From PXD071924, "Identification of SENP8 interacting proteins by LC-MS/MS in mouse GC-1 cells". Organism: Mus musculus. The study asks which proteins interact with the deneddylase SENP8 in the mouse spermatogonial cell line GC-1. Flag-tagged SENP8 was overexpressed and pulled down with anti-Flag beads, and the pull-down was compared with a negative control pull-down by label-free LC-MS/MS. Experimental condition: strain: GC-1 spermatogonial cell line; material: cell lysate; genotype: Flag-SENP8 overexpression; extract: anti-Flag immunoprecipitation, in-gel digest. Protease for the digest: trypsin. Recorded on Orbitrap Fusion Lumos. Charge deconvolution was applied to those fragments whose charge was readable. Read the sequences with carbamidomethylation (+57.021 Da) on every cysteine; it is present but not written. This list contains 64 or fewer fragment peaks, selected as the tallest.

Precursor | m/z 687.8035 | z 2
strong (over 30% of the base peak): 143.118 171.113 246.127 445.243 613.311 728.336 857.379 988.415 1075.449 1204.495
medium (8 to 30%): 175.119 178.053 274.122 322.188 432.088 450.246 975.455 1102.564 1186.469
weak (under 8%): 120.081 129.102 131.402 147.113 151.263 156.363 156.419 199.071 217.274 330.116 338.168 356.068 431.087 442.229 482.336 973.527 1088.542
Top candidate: GLESMEDYQFR
Certainty: 99%
PTMs: none | Elemental formula: C59H87N15O21S | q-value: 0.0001 | Observed mass: 1373.592 Da | Residues whose order the peaks leave open: G1-L2
Peaks accounted for:
- y1 +R, 175.119
- y2 +F, 322.188
- y3 +Q, 450.246
- y4 +Y, 613.311
- y5 +D, 728.336
- y6 +E, 857.379
- y7 +M, 988.415
- y8 +S, 1075.449
- y9 +E, 1204.495
- b2 +GL, 171.113
- a2, 143.118
- immonium F, 120.081